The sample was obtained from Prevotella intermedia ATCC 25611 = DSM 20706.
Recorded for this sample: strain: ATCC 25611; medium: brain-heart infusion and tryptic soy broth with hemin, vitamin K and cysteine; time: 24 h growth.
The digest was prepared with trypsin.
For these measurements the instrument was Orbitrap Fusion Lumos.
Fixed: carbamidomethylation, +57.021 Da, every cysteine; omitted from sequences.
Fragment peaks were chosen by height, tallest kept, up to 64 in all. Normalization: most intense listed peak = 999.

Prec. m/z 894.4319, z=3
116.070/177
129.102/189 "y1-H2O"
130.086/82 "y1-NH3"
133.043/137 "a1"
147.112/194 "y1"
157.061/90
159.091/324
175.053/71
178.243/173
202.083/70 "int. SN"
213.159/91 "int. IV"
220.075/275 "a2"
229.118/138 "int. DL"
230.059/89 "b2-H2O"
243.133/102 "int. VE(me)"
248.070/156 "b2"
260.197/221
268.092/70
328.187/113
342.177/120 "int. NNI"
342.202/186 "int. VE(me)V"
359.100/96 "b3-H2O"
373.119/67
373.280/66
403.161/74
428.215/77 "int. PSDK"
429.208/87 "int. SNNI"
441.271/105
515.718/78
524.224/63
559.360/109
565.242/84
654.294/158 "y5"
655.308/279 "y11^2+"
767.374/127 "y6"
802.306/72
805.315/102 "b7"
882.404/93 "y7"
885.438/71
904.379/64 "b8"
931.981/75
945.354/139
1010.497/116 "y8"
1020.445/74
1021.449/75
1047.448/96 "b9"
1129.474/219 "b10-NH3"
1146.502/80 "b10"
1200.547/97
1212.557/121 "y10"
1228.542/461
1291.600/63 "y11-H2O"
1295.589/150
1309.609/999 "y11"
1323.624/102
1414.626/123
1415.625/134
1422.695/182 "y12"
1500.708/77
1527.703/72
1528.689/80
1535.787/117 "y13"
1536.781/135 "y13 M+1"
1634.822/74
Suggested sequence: CSESNNIVE(me)VIIPSDKDLCGFE(me)K
Posterior probability: 60%
Runners-up: CSE(me)SNNIVEVIIPSDKDLCGFE(me)K, probability 30%; another sequence or form, probability 10%
From protein: DNA topoisomerase II (CTI16_01400, A0A2G8I2W5)
Location: 10-32
Species: Prevotella intermedia